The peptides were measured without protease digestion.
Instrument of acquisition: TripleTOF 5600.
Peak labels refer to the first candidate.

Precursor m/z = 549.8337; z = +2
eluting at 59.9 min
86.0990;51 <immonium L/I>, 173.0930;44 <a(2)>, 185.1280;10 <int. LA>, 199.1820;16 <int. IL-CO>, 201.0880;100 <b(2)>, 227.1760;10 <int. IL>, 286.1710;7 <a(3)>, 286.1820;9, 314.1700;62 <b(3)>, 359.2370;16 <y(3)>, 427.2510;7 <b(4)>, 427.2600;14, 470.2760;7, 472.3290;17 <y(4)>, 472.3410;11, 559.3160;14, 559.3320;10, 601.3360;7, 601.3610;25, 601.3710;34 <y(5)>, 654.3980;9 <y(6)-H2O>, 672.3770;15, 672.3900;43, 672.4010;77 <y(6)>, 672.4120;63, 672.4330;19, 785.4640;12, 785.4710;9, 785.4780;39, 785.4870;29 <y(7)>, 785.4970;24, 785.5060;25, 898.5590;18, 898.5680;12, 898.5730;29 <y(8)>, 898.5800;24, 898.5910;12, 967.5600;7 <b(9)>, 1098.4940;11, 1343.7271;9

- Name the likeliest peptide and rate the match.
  {"AEILAEIARI": "99%"}

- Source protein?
  Anamorsin (CIAPIN1, Q6FI81), residues 77 to 86.